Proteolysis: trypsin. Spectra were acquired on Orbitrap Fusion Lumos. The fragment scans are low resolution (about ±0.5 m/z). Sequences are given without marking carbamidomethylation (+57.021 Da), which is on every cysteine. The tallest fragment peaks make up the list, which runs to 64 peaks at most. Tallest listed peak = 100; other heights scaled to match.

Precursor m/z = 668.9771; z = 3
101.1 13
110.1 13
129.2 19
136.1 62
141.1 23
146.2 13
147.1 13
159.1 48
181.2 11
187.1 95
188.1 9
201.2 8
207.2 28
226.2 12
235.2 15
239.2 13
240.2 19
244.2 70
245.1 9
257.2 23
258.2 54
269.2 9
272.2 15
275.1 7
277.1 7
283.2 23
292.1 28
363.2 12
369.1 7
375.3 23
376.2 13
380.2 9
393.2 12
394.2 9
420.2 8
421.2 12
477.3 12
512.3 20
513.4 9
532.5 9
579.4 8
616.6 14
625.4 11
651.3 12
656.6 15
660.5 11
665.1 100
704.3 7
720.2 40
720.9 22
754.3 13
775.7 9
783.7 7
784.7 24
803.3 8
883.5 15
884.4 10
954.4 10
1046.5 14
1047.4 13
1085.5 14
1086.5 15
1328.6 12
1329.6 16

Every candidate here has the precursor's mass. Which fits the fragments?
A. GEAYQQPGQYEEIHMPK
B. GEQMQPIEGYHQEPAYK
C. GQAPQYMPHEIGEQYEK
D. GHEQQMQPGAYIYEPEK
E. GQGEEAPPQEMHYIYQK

A, sequence GEAYQQPGQYEEIHMPK.

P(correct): 99%
Identified fragments:
  110.1 H immonium
  129.2 y1-H2O
  136.1 Y immonium
  147.1 y1
  159.1 a2
  187.1 b2
  226.2 y2-H2O
  240.2 b3-H2O
  244.2 y2
  258.2 b3
  275.1 b5++
  375.3 y3
  393.2 a4
  421.2 b4
  512.3 y4
  513.4 y4 13C
  616.6 y10++
  625.4 y5
  665.1 y11++
  754.3 y6
  803.3 a8
  883.5 y7
  884.4 y7 13C
  1046.5 y8
  1328.6 y11